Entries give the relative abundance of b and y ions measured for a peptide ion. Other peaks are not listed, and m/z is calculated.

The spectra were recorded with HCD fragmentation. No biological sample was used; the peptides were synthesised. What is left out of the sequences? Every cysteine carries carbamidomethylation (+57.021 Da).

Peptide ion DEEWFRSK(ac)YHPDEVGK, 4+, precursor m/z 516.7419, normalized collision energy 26
147.1128 : 3 <y1>
204.1343 : 1 <y2>
245.0768 : 14 <b2>
303.2027 : 2 <y3>
322.6661 : 5 <y6^2+>
374.1194 : 2 <b3>
391.1956 : 1 <y7^2+>
453.2335 : 7 <y11^3+>
502.2563 : 23 <y12^3+>
564.2827 : 44 <y13^3+>
601.2960 : 20 <y10^2+>
607.2969 : 100 <y14^3+>
644.3250 : 13 <y6>
650.3111 : 8 <y15^3+>
752.8808 : 1 <y12^2+>
759.3441 : 3 <b11^2+>

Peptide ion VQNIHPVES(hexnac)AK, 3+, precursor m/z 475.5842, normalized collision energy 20
228.1343 : 31 <b2>
296.6637 : 4 <b5^2+>
342.1772 : 5 <b3>
417.2162 : 18 <y6^2+>
455.2613 : 3 <b4>
485.7456 : 6 <y7^2+>
542.2877 : 6 <y8^2+>
592.3202 : 10 <b5>
599.3091 : 100 <y9^2+>
637.3039 : 1 <y4>
663.3384 : 49 <y10^2+>
833.4251 : 7 <y6>
917.4839 : 1 <b8>
970.4840 : 1 <y7>

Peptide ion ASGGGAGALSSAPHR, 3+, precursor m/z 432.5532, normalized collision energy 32
159.0764 : 22 <b2>
175.1190 : 18 <y1>
205.1190 : 9 <y3^2+>
240.6375 : 2 <y4^2+>
312.1779 : 5 <y2>
327.6695 : 5 <y6^2+>
330.1408 : 3 <b5>
384.2116 : 5 <y7^2+>
409.2306 : 53 <y3>
419.7301 : 2 <y8^2+>
448.2408 : 5 <y9^2+>
458.1994 : 6 <b7>
480.2677 : 20 <y4>
483.7594 : 1 <y10^2+>
529.2365 : 6 <b8>
540.7809 : 1 <y12^2+>
567.2997 : 40 <y5>
569.2916 : 2 <y13^2+>
642.3206 : 2 <b9>
654.3318 : 100 <y6>
767.4158 : 45 <y7>
838.4530 : 12 <y8>
895.4744 : 24 <y9>
966.5115 : 2 <y10>

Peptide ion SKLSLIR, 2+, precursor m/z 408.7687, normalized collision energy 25
175.1190 : 4 <y1>
216.1343 : 28 <b2>
288.2030 : 2 <y2>
329.2183 : 10 <b3>
365.2527 : 10 <y6^2+>
401.2871 : 4 <y3>
416.2504 : 1 <b4>
488.3191 : 43 <y4>
601.4032 : 100 <y5>

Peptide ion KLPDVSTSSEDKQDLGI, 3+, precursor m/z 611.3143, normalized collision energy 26
132.1019 : 50 <y1>
189.1234 : 100 <y2>
242.1863 : 18 <b2>
302.2074 : 5 <y3>
320.6869 : 2 <b6^2+>
417.2344 : 1 <y4>
454.2660 : 8 <b4>
459.2324 : 2 <y8^2+>
502.7484 : 3 <y9^2+>
545.2930 : 3 <y5>
553.3344 : 19 <b5>
640.3665 : 9 <b6>
644.3250 : 1 <b12^2+>
673.3879 : 6 <y6>
708.3542 : 6 <b13^2+>
741.4141 : 11 <b7>
765.8677 : 72 <b14^2+>
788.4149 : 20 <y7>
795.8783 : 4 <y15^2+>
822.4098 : 54 <b15^2+>
828.4462 : 12 <b8>
850.9205 : 43 <b16^2+>
915.4782 : 5 <b9>
917.4575 : 10 <y8>
1004.4895 : 9 <y9>
1044.5208 : 4 <b10>
1159.5477 : 5 <b11>

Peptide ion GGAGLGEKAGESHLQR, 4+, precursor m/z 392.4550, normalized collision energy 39
115.0502 : 31 <b2>
175.1190 : 89 <y1>
186.0873 : 15 <b3>
243.1088 : 5 <b4>
277.1639 : 38 <y4^2+>
303.1775 : 50 <y2>
320.6799 : 28 <y5^2+>
342.5211 : 5 <y9^3+>
385.2012 : 5 <y6^2+>
404.5424 : 9 <y11^3+>
413.7119 : 24 <y7^2+>
416.2616 : 98 <y3>
442.2371 : 5 <y12^3+>
449.2305 : 35 <y8^2+>
461.2443 : 5 <y13^3+>
513.2780 : 30 <y9^2+>
553.3205 : 39 <y4>
606.3100 : 20 <y11^2+>
640.3525 : 68 <y5>
769.3951 : 16 <y6>
826.4166 : 86 <y7>
897.4537 : 100 <y8>
1025.5487 : 12 <y9>

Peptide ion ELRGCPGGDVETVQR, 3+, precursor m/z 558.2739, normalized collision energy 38
175.1190 : 29 <y1>
303.1775 : 20 <y2>
308.6472 : 3 <b5^2+>
357.1736 : 2 <b6^2+>
385.6843 : 8 <b7^2+>
399.2350 : 6 <b3>
402.2459 : 20 <y3>
414.1951 : 5 <b8^2+>
456.2565 : 6 <b4>
471.7085 : 4 <b9^2+>
503.2936 : 77 <y4>
521.2427 : 1 <b10^2+>
529.2673 : 3 <y10^2+>
616.2872 : 53 <b5>
632.3362 : 100 <y5>
715.8439 : 2 <y13^2+>
731.4046 : 28 <y6>
770.3614 : 8 <b7>
827.3829 : 11 <b8>
846.4316 : 12 <y7>
903.4531 : 15 <y8>
942.4098 : 78 <b9>
960.4745 : 10 <y9>
1041.4781 : 2 <b10>
1057.5272 : 2 <y10>